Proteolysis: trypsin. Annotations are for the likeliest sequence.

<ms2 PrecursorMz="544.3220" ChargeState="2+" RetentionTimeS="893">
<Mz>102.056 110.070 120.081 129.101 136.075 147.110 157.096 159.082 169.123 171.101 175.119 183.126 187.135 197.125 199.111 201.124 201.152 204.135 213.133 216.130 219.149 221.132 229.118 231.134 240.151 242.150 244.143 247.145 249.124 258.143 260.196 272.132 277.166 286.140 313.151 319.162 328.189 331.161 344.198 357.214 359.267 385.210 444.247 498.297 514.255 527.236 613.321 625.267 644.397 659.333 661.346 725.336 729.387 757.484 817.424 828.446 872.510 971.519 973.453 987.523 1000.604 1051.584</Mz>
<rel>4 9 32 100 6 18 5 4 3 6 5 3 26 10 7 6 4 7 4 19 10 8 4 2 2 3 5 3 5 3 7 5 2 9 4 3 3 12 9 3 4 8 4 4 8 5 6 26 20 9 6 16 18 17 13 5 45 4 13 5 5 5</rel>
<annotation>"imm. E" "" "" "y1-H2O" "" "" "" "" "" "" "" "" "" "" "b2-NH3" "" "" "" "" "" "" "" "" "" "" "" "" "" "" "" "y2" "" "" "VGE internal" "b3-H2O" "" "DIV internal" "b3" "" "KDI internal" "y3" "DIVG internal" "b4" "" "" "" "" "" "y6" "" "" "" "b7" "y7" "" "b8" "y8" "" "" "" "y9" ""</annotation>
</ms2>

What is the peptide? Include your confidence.
SKDIVGEVIK (99%)

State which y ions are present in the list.
y2, y3, y6, y7, y8 and y9.

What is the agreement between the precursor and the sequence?
Calc. m/z 544.3215, error +0.9 ppm.